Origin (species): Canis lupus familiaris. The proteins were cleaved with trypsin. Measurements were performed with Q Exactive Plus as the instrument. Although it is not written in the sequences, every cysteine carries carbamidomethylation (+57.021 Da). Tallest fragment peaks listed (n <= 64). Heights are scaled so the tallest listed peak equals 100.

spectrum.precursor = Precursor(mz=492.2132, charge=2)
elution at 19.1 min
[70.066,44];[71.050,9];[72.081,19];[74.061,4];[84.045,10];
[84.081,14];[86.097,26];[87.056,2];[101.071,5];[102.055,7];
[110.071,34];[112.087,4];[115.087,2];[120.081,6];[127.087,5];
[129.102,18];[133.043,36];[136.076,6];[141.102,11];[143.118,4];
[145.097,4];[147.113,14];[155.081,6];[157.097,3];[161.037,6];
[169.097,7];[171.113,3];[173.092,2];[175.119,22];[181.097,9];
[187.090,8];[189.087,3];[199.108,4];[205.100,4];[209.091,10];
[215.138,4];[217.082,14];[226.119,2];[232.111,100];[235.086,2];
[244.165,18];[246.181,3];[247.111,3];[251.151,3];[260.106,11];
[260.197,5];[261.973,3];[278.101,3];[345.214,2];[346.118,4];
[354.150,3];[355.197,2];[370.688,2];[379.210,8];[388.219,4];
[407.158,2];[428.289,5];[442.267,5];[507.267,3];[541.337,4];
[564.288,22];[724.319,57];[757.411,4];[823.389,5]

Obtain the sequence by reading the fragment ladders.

With a charge of 2+, the precursor at m/z 492.2132 amounts to 982.412 Da as a neutral molecule.

y ions, from the C-terminus, starting at water plus a proton (19.018):
y1 175.119: +156.101 = R
y3 379.210: +204.091 = possibly F + G (order not shown)
y4 507.267: +128.057 = Q
y5 564.288: +57.021 = G
y6 724.319: +160.031 = C(+57.02)
y7 823.389: +99.070 = V
Gap from the last y ion to MH+: 160.03 = C(+57.02)

So far the sequence reads CVCGQ{204.091}R, with masses in place of the unread parts.

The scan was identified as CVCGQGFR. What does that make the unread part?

204.091 Da is GF, whose residues add up to 204.090.
Peptide mass: 982.411 Da (calculated).

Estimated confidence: confident, 99%
Fragment annotation:
a2: 232.111
y6: 724.319
a1: 133.043
y5: 564.288
y1: 175.119
immonium V: 72.081
b2: 260.106
immonium Q-NH3: 84.045
y3: 379.210
immonium F: 120.081
immonium Q: 101.071
y7: 823.389
int CGQ: 346.118
immonium R-NH3: 112.087
y4: 507.267
y6-NH3++: 354.150